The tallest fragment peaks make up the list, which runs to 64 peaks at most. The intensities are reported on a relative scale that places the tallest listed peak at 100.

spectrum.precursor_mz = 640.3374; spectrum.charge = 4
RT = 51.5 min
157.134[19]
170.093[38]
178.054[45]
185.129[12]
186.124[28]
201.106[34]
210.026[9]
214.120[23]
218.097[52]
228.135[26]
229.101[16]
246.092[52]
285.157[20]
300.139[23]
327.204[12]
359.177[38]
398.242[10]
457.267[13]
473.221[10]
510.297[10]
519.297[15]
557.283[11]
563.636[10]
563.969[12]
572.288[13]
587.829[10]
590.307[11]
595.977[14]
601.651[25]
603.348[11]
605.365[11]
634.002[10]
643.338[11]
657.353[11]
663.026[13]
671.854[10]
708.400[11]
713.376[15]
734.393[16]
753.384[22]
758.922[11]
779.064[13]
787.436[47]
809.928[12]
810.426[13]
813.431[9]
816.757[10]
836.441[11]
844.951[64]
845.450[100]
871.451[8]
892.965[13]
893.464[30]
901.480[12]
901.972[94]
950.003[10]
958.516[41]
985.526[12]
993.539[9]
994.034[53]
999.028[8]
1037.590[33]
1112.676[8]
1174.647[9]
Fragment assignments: y5 = 557.283, y7 +GV = 713.376, y10 +PVK = 1037.590, y10^2+ = 519.297, y11 +H = 1174.647, y11^2+ = 587.829, y13^2+ +LQ = 708.400, y14^2+ +T = 758.922, y15^2+ +G = 787.436, y16^2+ +N[+0.9840] = 844.951, y16^3+ = 563.636, y17^2+ +N = 901.972, y17^3+ = 601.651, y18^2+ +L = 958.516, y19^2+ +A = 994.034, y19^3+ = 663.026, b2 +NM = 246.092, b3 +I = 359.177, b4 +N = 473.221, b5 +V = 572.288, y10-H2O^2+ = 510.297, y16-NH3^2+ = 836.441, y17-H2O^2+ = 892.965, y17-NH3^2+ = 893.464, y18-NH3^2+ = 950.003, y19-NH3^2+ = 985.526, a2 = 218.097, internal-AL-CO = 157.134, internal-AL = 185.129, internal-KG = 186.124, internal-NV = 214.120, internal-IN = 228.135, internal-NVA = 285.157, internal-INV = 327.204, internal-INVA = 398.242, y16^3+ isotope = 563.969, y16^2+ isotope = 845.450
Possible sequences:
- NMINVALNN[+0.9840]GTLQHPVKGVHTGSR (very strong, 98%)
Precursor mass error: +0.8 ppm
Bond coverage: 14 of 23

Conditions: Protein digestion was performed with trypsin. The fragmentation method was HCD.